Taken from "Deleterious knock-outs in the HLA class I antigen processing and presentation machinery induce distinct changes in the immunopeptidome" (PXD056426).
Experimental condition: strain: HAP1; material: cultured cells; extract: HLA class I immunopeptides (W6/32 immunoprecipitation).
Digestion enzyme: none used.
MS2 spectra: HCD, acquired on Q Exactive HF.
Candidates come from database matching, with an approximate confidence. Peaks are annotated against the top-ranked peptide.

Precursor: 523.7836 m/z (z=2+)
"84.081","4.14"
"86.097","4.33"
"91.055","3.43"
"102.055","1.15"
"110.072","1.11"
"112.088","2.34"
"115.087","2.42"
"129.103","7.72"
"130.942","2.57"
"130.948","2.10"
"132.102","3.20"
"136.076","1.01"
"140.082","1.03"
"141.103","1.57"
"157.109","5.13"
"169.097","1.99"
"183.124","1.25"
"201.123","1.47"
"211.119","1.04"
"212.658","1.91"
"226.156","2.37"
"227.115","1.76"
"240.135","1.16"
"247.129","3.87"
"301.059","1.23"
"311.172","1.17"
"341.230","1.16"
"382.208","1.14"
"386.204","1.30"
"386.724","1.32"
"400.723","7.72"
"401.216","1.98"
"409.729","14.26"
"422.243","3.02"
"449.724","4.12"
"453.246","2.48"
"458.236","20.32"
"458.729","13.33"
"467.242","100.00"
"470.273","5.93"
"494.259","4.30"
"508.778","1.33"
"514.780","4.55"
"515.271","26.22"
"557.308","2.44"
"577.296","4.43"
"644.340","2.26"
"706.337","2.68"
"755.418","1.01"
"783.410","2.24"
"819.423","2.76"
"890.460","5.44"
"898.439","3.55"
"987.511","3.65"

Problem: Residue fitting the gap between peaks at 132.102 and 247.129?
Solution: Difference 115.027, in line with aspartate (D) (residue mass 115.027).

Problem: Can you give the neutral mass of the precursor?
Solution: Mass (neutral) 1045.553 Da, computed as (m/z − 1.00728) × 2.

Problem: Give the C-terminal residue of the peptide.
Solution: L/I, that is, leucine or isoleucine.

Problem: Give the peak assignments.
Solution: y1 +L 132.102, y2 +D 247.129, y5 +SSR 577.296, y6 +E 706.337, y7 +I 819.423, y8 +A 890.460, b3 +RAI 341.230, b4 +E 470.273, b5 +S 557.308, b6 +S 644.340, b7(2+) +R 400.723, b8(2+) +D 458.236, y3-17 386.204, b2-17 211.119, b4-17 453.246, b7-17 783.410, b8-17 898.439, b8-17(2+) 449.724, p-18(2+) 514.780, p-17(2+) 515.271, imm. L/I 86.097, imm. E 102.055, imm. R-17 112.088

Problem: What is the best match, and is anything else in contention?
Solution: RAIESSRDL, probability 99%

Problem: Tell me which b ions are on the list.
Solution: b3, b4, b5, b6, b7 and b8.

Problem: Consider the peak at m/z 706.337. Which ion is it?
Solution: m/z 706.337 corresponds to y6, i.e. the last 6 residues (ESSRDL), charge 1+.

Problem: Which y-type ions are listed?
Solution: y1, y2, y5, y6, y7 and y8.